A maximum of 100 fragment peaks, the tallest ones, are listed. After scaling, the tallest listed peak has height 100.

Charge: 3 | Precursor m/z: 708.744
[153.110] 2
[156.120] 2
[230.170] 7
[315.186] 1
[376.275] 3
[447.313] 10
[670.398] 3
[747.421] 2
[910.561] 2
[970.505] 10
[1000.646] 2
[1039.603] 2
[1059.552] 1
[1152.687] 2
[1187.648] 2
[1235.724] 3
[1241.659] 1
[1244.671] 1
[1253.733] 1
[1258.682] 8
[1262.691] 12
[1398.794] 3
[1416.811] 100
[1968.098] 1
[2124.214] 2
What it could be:
1. (+229.16)-TLEGELHDLRGQVAK(+229.16) [60%]
Neutral mass: 2123.210 Da
Ion assignments: y1 = 376.28 | y2 = 447.31 | y7 = 1000.65 | y9-17 = 1235.72 | parent = 2124.21 | cleaved tag = 230.17

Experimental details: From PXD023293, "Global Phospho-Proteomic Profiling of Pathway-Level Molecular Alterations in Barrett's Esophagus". Sample: Homo sapiens. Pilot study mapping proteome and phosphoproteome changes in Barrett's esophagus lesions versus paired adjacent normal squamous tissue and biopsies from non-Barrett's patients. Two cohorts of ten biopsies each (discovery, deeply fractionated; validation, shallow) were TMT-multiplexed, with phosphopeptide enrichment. Sample conditions: material: esophageal biopsy; multiplexed: Barrett's esophagus, paired adjacent normal and non-Barrett's control biopsies. The sample was digested using trypsin. Instrument | Q Exactive HF-X. These are deconvoluted peaks, so an ion of higher charge, the precursor included, can appear at its 1+ m/z.